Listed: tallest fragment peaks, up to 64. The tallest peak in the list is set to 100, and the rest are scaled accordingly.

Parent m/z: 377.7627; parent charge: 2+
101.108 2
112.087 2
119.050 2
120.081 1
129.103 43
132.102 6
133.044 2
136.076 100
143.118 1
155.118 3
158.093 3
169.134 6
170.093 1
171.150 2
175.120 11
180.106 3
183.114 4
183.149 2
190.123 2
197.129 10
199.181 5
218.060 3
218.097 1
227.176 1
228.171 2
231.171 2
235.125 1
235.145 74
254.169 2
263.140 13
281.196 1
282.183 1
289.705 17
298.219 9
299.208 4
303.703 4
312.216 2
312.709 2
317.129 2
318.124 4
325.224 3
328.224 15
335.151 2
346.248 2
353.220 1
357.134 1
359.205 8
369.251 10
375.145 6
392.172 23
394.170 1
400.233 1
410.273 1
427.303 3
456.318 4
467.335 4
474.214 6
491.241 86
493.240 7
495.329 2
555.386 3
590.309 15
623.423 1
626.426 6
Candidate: KAVKPVL, 90%
Mods: none; Elemental formula: C36H67N9O8; Theoretical neutral mass: 753.5113 Da; Matched intensity: 12%; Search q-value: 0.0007; Stretches of unproven order: none
Peaks accounted for: 101.11: a1 | 132.10: y1 | 183.11: b2-17 | 231.17: y2 | 254.17: b5-17(2+) | 281.20: b3-18 | 282.18: b3-17 | 299.21: b3 | 303.70: b6-17(2+) | 312.22: b6(2+) | 328.22: y3 | 369.25: precursor-17(2+) | 410.27: b4-17 | 427.30: b4 | 456.32: y4 | 555.39: y5 | 623.42: b6 | 626.43: y6

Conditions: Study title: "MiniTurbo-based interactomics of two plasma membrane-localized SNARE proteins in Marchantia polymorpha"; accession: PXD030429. The sample was obtained from Marchantia polymorpha. Digestion: trypsin. The instrument was Q Exactive, and the fragmentation method was HCD.